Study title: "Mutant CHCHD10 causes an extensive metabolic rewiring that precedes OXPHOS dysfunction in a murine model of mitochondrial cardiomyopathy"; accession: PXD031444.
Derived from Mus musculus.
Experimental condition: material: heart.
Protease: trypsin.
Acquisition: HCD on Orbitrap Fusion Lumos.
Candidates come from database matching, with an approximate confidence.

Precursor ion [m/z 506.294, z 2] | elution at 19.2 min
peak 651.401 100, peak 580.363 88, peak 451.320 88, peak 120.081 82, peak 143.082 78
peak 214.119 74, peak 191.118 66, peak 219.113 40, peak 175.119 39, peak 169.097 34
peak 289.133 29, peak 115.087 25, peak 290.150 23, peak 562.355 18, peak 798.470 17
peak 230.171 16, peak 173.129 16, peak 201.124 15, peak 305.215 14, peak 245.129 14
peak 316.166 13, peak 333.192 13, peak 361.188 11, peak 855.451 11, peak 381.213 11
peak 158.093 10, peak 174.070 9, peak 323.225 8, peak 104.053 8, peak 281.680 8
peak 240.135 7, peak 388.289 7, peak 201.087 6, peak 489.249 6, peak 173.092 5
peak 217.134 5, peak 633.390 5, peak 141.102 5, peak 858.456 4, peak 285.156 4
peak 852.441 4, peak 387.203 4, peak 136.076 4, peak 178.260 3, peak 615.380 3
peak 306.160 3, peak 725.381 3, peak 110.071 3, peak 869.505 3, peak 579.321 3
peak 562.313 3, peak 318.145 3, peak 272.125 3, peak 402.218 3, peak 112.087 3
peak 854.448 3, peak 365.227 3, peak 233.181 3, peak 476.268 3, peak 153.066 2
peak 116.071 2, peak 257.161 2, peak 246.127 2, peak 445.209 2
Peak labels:
mz,ion
115.087,a2
120.081,F immonium
143.082,b2
173.092,internal AE-CO
191.118,internal AF-CO
201.087,internal AE
214.119,b3
219.113,internal AF
290.150,internal AAF
305.215,tag ion
333.192,a4
361.188,b4
451.320,y1
562.355,y2-H2O
580.363,y2
633.390,y3-H2O
651.401,y3
798.470,y4
869.505,y5
Suggested sequence: AAAFAEK(tmtpro) (0.98)
PTMs: a TMTpro tag on K7 | Calculated mass: 1010.5721 Da | Backbone bonds with an ion: 5 of 6 | Protein: Myomesin 2 (Myom2, Q14BI5) | Taxon: Mus musculus | Residues whose order the peaks leave open: none